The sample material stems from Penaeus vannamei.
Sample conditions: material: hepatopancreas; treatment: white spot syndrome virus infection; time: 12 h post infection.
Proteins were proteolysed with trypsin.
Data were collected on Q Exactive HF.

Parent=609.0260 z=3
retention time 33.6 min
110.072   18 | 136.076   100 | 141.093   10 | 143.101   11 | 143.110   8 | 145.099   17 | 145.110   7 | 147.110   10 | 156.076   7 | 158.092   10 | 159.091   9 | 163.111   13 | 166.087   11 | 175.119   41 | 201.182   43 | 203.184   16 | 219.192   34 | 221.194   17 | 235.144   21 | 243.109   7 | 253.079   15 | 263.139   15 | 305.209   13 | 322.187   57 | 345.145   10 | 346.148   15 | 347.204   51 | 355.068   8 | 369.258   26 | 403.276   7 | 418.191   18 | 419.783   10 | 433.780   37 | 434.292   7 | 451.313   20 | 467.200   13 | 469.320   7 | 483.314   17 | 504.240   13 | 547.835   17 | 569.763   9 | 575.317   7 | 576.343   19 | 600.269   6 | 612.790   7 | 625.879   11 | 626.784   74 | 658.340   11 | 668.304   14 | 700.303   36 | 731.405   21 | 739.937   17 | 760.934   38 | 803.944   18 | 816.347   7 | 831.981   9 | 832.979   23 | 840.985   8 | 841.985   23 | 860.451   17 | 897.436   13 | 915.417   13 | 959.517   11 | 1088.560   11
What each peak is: 175.119 is y1 +R, 347.204 is y3 +AT, 575.317 is y5 +ID, 731.405 is y7 +GV, 860.451 is y8 +E, 959.517 is y9 +V, 1088.560 is y10 +E, 369.258 is b1(2+) +[iTRAQ8plex]-K[iTRAQ8plex], 433.780 is b2(2+) +E, 483.314 is b3(2+) +V, 547.835 is b4(2+) +E, 576.343 is b5(2+) +G, 625.879 is b6(2+) +V, 739.937 is b8(2+) +ID, 158.092 is y1-NH3
Peptide: [iTRAQ8plex]-K[iTRAQ8plex]EVEGVIDATR (0.99)
Modifications: an iTRAQ 8-plex tag on the N-terminus and an iTRAQ 8-plex tag on K1
Monoisotopic mass: 1824.0566 Da
Precursor error: -0.3 ppm
Matched intensity: 26%
Bonds covered: 8 of 10
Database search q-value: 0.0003
Taxon: Penaeus vannamei
Neutral mass: 1824.056 Da
Order taken from the database: I7-D8, A9-T10